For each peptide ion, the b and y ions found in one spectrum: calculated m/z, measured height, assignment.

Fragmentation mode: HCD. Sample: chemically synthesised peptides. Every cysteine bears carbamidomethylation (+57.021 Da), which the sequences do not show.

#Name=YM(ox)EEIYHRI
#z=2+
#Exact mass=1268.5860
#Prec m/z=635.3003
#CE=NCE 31
m/z,rel. int. [%],assignment
288.203,19,y2
311.106,29,b2
351.208,1,y5(2+)
415.730,2,y6(2+)
425.262,25,y3
440.149,12,b3
480.251,4,y7(2+)
553.769,20,y8(2+)
569.191,11,b4
569.753,4,b8(2+)
588.325,60,y4
701.409,39,y5
830.452,39,y6
959.495,100,y7
982.398,1,b7
1106.530,6,y8
END

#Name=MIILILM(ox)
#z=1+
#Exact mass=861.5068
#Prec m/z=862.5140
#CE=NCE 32
m/z,rel. int. [%],assignment
166.053,22,y1
245.132,39,b2
279.137,36,y2
358.216,100,b3
392.221,5,y3
471.300,64,b4
584.384,8,b5
END

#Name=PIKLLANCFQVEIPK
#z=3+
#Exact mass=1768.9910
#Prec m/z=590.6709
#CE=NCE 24
m/z,rel. int. [%],assignment
147.113,5,y1
211.144,10,b2
244.166,100,y2
293.184,1,y5(2+)
318.726,2,b6(2+)
339.239,7,b3
357.250,15,y3
375.747,12,b7(2+)
430.747,10,y7(2+)
452.323,5,b4
455.763,23,b8(2+)
486.292,23,y4
510.763,16,y8(2+)
529.297,13,b9(2+)
565.407,12,b5
567.784,9,y9(2+)
585.361,68,y5
593.326,22,b10(2+)
603.303,5,y10(2+)
636.444,17,b6
642.860,10,b11(2+)
659.845,1,y11(2+)
707.382,44,b12(2+)
713.419,73,y6
750.487,10,b7
763.924,18,b13(2+)
780.434,35,y13(2+)
836.976,14,y14(2+)
860.488,48,y7
910.518,13,b8
1020.518,16,y8
1057.586,6,b9
1134.561,4,y9
1185.645,3,b10
1205.598,1,y10
1413.756,3,b12
END

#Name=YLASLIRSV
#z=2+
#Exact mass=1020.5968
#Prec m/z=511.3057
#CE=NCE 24
m/z,rel. int. [%],assignment
205.118,2,y2
277.155,48,b2
348.192,10,b3
361.219,5,y3
373.232,2,y7(2+)
429.774,1,y8(2+)
435.224,3,b4
474.303,15,y4
548.308,2,b5
587.388,9,y5
674.420,29,y6
745.457,100,y7
817.493,2,b7
858.541,7,y8
END

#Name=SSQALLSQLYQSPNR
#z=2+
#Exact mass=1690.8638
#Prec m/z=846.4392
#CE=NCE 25
m/z,rel. int. [%],assignment
175.119,2,y1
289.162,1,y2
303.130,10,b3
374.167,34,b4
386.215,27,y3
473.247,56,y4
487.251,32,b5
600.335,23,b6
601.305,24,y5
687.367,7,b7
759.407,4,y13(2+)
764.369,49,y6
815.426,9,b8
877.453,27,y7
928.510,19,b9
1005.511,31,y8
1091.573,7,b10
1092.543,100,y9
1205.627,65,y10
1219.632,6,b11
1306.664,5,b12
1318.711,22,y11
1389.749,13,y12
END

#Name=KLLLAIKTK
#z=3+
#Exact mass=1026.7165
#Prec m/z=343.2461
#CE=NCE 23
m/z,rel. int. [%],assignment
147.113,10,y1
188.631,6,y3(2+)
242.186,13,b2
245.173,23,y4(2+)
248.160,42,y2
270.199,2,b5(2+)
280.692,19,y5(2+)
337.234,22,y6(2+)
355.270,41,b3
376.255,81,y3
393.776,43,y7(2+)
441.313,7,b8(2+)
450.318,83,y8(2+)
468.354,45,b4
489.340,70,y4
539.392,43,b5
560.377,100,y5
652.476,8,b6
673.461,79,y6
786.545,12,y7
END

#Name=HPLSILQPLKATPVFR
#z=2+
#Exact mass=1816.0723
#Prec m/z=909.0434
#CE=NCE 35
m/z,rel. int. [%],assignment
175.119,21,y1
235.119,84,b2
322.187,4,y2
348.203,8,b3
435.235,6,b4
514.816,3,y9(2+)
518.309,11,y4
548.319,5,b5
619.356,6,y5
635.388,3,y11(2+)
661.403,7,b6
690.393,11,y6
691.930,2,y12(2+)
735.446,7,y13(2+)
789.462,11,b7
791.988,8,y14(2+)
818.488,9,y7
840.514,32,y15(2+)
931.572,5,y8
1028.625,100,y9
1156.684,34,y10
1269.768,36,y11
1382.852,14,y12
1469.884,46,y13
1582.968,25,y14
1680.021,12,y15
END

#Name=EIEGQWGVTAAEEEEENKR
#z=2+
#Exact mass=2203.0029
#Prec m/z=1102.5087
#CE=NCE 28
m/z,rel. int. [%],assignment
175.119,25,y1
417.257,12,y3
546.299,12,y4
557.257,38,b5
675.342,12,y5
743.336,38,b6
800.357,12,b7
804.385,25,y6
824.384,50,y14(2+)
899.426,38,b8
916.924,62,y16(2+)
933.427,25,y7
981.445,50,y17(2+)
1062.470,38,y8
1133.507,62,y9
1204.544,50,y10
1305.592,100,y11
1404.660,12,y12
1461.682,75,y13
1647.761,25,y14
END

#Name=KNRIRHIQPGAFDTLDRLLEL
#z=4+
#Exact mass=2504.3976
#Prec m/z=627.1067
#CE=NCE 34
m/z,rel. int. [%],assignment
132.102,96,y1
261.145,9,y2
334.719,2,b5(2+)
349.549,3,b8(3+)
374.229,2,y3
381.900,1,b9(3+)
399.246,2,b3
400.907,7,b10(3+)
403.249,2,b6(2+)
424.586,6,b11(3+)
459.791,3,b7(2+)
511.951,4,b13(3+)
523.820,21,b8(2+)
545.634,7,b14(3+)
572.346,1,b9(2+)
600.857,13,b10(2+)
621.671,2,b16(3+)
636.376,49,b11(2+)
643.414,5,y5
673.705,60,b17(3+)
703.060,3,y18(3+)
709.910,17,b12(2+)
711.399,38,b18(3+)
749.094,61,b19(3+)
758.441,38,y6
767.423,57,b13(2+)
792.108,100,b20(3+)
793.108,34,y20(3+)
817.947,9,b14(2+)
871.525,13,y7
874.489,4,b15(2+)
932.003,7,b16(2+)
972.572,5,y8
1087.599,3,y9
END